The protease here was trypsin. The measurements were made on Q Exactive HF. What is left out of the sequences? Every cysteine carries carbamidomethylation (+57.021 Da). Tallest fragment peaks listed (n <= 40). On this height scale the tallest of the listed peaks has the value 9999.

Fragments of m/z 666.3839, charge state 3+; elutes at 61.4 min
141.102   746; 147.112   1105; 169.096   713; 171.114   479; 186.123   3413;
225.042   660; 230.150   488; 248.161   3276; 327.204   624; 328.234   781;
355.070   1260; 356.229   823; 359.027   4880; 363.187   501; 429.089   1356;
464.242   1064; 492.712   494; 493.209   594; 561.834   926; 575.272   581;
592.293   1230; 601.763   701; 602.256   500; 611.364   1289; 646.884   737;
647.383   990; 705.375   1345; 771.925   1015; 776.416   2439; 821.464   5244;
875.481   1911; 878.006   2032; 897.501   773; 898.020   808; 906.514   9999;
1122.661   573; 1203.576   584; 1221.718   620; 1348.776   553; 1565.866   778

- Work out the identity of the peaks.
  147.112  y1
248.161  y2
363.187  y3
464.242  y4
592.293  y5
705.375  y6
776.416  y7
875.481  y8
771.925  y14²⁺
821.464  y15²⁺
878.006  y16²⁺
906.514  y17²⁺
186.123  b2
356.229  b4
1122.661  b11
561.834  b11²⁺
1221.718  b12
611.364  b12²⁺
646.884  b13²⁺
230.150  y2-H2O
575.272  y5-NH3
897.501  y17-H2O²⁺
169.096  b2-NH3
328.234  a4
171.114  internal GI
647.383  b13²⁺ isotope

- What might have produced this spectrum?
  - GKGIVVREPSVVALQTDTK - 99%

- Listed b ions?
  b2, b4, b11, b12 and b13.

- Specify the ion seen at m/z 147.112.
  m/z 147.112 is labelled y1, which refers to the last residue (K), charge 1+.

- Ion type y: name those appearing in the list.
  y1, y2, y3, y4, y5, y6, y7, y8, y14, y15, y16 and y17.

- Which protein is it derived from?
  Cell shape-determining protein MreB (mreB, A0ABN3ZG78), residues 24 to 42.